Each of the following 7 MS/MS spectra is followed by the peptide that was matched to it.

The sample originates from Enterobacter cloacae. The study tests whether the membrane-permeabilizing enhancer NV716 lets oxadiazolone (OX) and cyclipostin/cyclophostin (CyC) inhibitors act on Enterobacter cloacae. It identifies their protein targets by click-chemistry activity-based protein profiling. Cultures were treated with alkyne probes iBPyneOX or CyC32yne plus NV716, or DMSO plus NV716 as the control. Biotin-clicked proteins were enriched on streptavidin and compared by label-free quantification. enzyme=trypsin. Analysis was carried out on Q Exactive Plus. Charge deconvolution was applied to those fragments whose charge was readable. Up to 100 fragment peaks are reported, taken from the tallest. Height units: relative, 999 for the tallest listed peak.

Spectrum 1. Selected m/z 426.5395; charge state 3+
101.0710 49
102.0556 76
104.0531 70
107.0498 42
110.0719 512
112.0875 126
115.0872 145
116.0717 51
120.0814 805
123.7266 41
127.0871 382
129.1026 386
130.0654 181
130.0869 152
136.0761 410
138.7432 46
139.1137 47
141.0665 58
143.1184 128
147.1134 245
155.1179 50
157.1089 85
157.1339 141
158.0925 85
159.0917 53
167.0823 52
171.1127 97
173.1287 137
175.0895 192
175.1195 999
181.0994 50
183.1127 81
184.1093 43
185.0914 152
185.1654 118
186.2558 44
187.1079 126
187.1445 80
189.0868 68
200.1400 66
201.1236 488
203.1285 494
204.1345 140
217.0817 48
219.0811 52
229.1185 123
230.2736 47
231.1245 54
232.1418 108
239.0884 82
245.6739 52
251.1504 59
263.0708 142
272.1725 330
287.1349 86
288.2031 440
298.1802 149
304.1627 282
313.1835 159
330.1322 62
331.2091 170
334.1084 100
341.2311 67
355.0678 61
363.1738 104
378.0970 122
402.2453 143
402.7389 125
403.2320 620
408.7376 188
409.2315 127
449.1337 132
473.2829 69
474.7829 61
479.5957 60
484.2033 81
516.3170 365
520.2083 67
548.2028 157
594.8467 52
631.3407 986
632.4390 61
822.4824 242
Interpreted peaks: y1 at 175.1195; y2 at 304.1627; y3 at 403.2320; y4 at 516.3170; y5 at 631.3407; b3 at 330.1322; b5 at 548.2028; y1-H2O at 157.1089; y1-NH3 at 158.0925; y2-NH3 at 287.1349; b5-CH4SO at 484.2033; a2 at 187.1079; a5 at 520.2083; internal DM[Oxidation]A at 334.1084; internal DDM[Oxidation] at 378.0970; internal DDM[Oxidation]A at 449.1337; immonium E at 102.0556; immonium M at 104.0531; immonium R-NH3 at 112.0875
Peptide matches:
  VDDM[Oxidation]AVDLVER (high, 99%)
Stretches of unproven order: V1-D3, M4-A5

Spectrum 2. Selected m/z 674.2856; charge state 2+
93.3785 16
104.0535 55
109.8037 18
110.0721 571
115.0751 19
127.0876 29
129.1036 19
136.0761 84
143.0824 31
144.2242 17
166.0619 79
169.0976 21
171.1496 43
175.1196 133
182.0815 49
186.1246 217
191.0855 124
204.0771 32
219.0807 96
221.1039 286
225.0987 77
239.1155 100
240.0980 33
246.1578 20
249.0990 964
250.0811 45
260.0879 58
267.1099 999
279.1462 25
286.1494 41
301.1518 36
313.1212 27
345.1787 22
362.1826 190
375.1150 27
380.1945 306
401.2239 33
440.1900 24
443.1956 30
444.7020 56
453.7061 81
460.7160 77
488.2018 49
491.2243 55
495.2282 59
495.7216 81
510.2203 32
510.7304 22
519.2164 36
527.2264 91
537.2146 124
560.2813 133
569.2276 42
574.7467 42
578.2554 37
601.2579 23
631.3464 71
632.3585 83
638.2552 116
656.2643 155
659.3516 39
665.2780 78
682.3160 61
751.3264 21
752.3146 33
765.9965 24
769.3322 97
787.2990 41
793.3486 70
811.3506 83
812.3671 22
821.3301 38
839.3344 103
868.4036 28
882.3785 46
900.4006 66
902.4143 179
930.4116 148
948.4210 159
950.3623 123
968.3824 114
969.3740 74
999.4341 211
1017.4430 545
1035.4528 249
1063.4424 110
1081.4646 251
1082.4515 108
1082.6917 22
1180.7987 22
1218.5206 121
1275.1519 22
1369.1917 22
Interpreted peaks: y1 at 182.0815; y2 at 313.1212; y4 at 537.2146; y5 at 638.2552; y7 at 839.3344; y8 at 968.3824; y9 at 1081.4646; y10 at 1218.5206; b2 at 267.1099; b3 at 380.1945; b8 at 948.4210; b9 at 1035.4528; y7-H2O at 821.3301; y8-H2O at 950.3623; y10-NH3++ at 601.2579; b2-H2O at 249.0990; b3-H2O at 362.1826; b4-H2O at 491.2243; b5-H2O at 578.2554; b7-H2O at 793.3486; b8-H2O at 930.4116; b9-H2O at 1017.4430; b10-H2O++ at 574.7467; a2 at 239.1155; parent-H2O++ at 665.2780; internal SM-CO at 191.0855; internal SM at 219.0807; internal HS at 225.0987; internal SNTH at 440.1900; immonium M at 104.0535; immonium H at 110.0721; immonium Y at 136.0761
Peptide matches:
  EHIESNTHSMY (high, 99%)
Stretches of unproven order: S5-N6

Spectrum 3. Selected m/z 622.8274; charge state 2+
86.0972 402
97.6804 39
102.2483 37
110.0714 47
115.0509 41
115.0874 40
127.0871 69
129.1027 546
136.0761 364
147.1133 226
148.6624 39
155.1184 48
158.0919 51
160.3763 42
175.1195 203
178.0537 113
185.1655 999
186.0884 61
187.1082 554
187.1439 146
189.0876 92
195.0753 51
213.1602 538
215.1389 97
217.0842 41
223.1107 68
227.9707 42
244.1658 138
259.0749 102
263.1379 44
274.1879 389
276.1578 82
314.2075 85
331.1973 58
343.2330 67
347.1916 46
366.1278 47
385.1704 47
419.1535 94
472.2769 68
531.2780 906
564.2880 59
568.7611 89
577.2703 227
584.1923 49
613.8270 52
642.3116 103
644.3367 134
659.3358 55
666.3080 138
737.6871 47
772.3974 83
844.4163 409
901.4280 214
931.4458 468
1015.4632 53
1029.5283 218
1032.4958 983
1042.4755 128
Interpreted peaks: y1 at 147.1133; y2 at 276.1578; y3 at 347.1916; y5 at 531.2780; y6 at 659.3358; y8 at 844.4163; y9 at 931.4458; y10 at 1032.4958; b2 at 213.1602; b3 at 314.2075; y1-H2O at 129.1027; y6-NH3 at 642.3116; y10-NH3 at 1015.4632; y11-H2O++ at 564.2880; a2 at 185.1655; parent-H2O++ at 613.8270; internal GQ-CO at 158.0919; internal GQ at 186.0884; internal LT-CO at 187.1439; internal TS at 189.0876; internal LT at 215.1389; internal PSAE at 385.1704; immonium L/I at 86.0972
Peptide matches:
  VLTSGQQPSAEK (high, 99%)
Stretches of unproven order: V1-L2, G5-Q6, P8-S9

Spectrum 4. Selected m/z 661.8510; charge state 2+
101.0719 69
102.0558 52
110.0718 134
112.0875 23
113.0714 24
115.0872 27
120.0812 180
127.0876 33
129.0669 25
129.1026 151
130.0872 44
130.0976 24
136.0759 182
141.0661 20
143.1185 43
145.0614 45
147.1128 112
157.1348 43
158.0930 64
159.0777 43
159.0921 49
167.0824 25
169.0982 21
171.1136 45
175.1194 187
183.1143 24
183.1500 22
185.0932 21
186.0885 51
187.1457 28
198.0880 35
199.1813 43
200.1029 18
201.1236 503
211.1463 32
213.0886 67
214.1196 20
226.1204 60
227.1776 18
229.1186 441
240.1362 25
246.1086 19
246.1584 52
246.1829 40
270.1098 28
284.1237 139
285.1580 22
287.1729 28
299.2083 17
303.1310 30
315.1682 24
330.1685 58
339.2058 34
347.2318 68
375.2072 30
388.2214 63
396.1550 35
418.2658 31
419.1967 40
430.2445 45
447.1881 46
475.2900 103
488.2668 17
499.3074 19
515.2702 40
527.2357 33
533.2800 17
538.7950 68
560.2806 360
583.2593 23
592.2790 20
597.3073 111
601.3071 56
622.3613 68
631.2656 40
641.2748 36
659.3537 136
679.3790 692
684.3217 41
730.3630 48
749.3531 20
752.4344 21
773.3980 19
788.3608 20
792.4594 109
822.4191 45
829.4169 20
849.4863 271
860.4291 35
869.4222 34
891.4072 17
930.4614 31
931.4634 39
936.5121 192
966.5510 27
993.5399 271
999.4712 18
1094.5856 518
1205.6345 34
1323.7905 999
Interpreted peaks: y1 at 147.1128; y2 at 246.1829; y3 at 347.2318; y4 at 418.2658; y5 at 475.2900; y6 at 622.3613; y7 at 679.3790; y8 at 792.4594; y9 at 849.4863; y10 at 936.5121; y11 at 993.5399; y12 at 1094.5856; b2 at 229.1186; b3 at 330.1685; y1-H2O at 129.1026; y1-NH3 at 130.0872; y8-NH3++ at 388.2214; y11-H2O++ at 488.2668; y12-H2O++ at 538.7950; y13-H2O at 1205.6345; a2 at 201.1236; internal GA-CO at 101.0719; internal GA at 129.0669; internal TG-H2O at 141.0661; internal GI-CO at 143.1185; internal GS at 145.0614; internal TG at 159.0777; internal GI at 171.1136; internal TGS at 246.1086; internal TGSG at 303.1310; internal GSGI at 315.1682; immonium E at 102.0558; immonium F at 120.0812
Peptide matches:
  VETGSGIGFGATVK (high, 99%)
Stretches of unproven order: V1-E2

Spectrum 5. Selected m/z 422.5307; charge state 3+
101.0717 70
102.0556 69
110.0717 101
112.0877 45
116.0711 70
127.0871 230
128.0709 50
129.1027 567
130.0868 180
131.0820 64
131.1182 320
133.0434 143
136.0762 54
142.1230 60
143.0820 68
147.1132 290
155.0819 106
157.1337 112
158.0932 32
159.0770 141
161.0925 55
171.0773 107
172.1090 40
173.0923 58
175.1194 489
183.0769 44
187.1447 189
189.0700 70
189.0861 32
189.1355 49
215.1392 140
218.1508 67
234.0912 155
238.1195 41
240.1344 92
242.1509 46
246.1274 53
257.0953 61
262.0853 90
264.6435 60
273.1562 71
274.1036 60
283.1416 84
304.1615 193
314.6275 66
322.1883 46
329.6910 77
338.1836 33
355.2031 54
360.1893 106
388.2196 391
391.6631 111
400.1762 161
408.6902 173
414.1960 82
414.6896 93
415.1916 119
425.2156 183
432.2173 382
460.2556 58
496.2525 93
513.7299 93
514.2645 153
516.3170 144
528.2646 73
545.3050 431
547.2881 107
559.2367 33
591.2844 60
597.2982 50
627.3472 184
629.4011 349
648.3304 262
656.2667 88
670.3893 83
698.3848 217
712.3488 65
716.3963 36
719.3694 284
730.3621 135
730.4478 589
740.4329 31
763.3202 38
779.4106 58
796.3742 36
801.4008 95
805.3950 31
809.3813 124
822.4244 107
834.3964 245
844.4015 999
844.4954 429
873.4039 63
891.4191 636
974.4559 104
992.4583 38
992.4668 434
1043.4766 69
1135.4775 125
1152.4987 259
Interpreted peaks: y1 at 147.1132; y4 at 547.2881; y5 at 648.3304; y6 at 719.3694; y6++ at 360.1893; y7 at 834.3964; y8 at 891.4191; y9 at 992.4668; y10 at 1152.4987; y1-H2O at 129.1027; y1-NH3 at 130.0868; y8-H2O at 873.4039; y9-H2O at 974.4559; y10-NH3 at 1135.4775; a2 at 246.1274; internal TGD at 274.1036; immonium E at 102.0556; immonium R-NH3 at 112.0877; immonium C(cam) at 133.0434
Peptide matches:
  LC[Carbamidomethyl]TGDATDREK (high, 99%)
Stretches of unproven order: D8-E10

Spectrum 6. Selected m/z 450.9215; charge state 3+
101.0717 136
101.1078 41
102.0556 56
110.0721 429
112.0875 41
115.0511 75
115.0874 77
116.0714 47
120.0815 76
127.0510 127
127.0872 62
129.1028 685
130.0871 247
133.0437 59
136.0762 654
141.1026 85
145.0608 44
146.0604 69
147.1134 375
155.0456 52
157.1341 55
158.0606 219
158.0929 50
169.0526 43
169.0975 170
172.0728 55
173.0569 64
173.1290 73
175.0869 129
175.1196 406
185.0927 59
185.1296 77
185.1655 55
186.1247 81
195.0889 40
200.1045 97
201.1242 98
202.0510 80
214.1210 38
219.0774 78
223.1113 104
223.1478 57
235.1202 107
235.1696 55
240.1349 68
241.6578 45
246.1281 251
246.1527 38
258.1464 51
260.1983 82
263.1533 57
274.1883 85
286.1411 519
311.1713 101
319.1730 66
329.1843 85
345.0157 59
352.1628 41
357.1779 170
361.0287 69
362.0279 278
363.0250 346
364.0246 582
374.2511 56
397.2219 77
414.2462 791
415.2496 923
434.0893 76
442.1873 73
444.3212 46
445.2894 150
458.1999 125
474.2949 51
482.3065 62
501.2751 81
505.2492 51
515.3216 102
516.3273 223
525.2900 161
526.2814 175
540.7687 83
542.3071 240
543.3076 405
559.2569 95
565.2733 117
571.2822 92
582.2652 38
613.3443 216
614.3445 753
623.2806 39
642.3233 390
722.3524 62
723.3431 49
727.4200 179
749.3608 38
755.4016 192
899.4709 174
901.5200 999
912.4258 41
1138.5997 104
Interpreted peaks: y1 at 175.1196; y3 at 374.2511; y4 at 445.2894; y4++ at 223.1478; y5 at 516.3273; y10++ at 501.2751; y11 at 1138.5997; b7 at 722.3524; y1-NH3 at 158.0929; a2 at 185.1655; immonium K at 101.1078; immonium E at 102.0556; immonium H at 110.0721; immonium R-NH3 at 112.0875
Peptide matches:
  LVHGEEGLAAAKR (fairly high, 90%)
Stretches of unproven order: L1-V2, G4-G7, A11-K12

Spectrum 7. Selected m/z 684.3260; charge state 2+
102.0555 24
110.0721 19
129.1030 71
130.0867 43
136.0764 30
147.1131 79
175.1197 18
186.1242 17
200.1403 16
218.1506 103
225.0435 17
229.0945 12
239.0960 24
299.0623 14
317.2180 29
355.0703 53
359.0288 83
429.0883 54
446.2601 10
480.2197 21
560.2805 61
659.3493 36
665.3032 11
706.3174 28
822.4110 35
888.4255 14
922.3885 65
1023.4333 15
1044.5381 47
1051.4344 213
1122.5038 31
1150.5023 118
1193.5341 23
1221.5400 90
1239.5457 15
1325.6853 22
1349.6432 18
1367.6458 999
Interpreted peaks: y1 at 147.1131; y2 at 218.1506; y3 at 317.2180; y4 at 446.2601; y8 at 888.4255; y9 at 1044.5381; b4 at 480.2197; b6 at 706.3174; b8 at 922.3885; b9 at 1051.4344; b10 at 1150.5023; b11 at 1221.5400; y1-H2O at 129.1030; y1-NH3 at 130.0867; y2-H2O at 200.1403; a9 at 1023.4333; a10 at 1122.5038; parent at 1367.6458; immonium E at 102.0555
Peptide matches:
  [Gln->pyro-Glu]-QPDRPESEEVAK (high, 99%)
Stretches of unproven order: Q1-D3, P5-E6, S7-E8